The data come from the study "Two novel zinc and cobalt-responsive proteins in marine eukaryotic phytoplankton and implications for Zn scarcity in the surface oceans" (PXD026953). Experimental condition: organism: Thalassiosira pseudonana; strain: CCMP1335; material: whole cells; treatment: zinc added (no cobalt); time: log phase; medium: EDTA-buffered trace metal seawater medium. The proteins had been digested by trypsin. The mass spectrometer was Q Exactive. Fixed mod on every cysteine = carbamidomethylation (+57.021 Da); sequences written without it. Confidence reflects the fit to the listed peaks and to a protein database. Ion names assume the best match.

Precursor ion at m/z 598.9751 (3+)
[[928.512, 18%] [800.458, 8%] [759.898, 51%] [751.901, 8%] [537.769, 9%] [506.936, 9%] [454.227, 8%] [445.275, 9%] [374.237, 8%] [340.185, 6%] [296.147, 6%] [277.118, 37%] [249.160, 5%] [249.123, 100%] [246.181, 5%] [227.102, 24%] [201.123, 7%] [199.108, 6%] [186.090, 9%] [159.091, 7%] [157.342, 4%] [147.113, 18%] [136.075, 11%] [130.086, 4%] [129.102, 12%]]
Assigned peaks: 147.113 -> y1 +K | 246.181 -> y2 +V | 374.237 -> y4 +GA | 445.275 -> y5 +A | 800.458 -> y9 | 928.512 -> y11 +GA | 759.898 -> y16++ | 506.936 -> y16+++ | 277.118 -> b2 +FE | 129.102 -> y1-H2O | 130.086 -> y1-NH3 | 249.123 -> a2 | 199.108 -> EP-CO internal | 227.102 -> EP internal | 340.185 -> PEI internal | 454.227 -> PEIN internal
First choice: FEPEINHGANAGLAGAVK
Chance of being right: 90%
Modified residues: none; Mass error: -1.4 ppm; Explained intensity: 83%; Backbone bonds with an ion: 7 of 17; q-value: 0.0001; Observed mass: 1793.903 Da; Order not shown by the fragments: F1-E2, P3-H7, G8-A9, N10-L13, G15-A16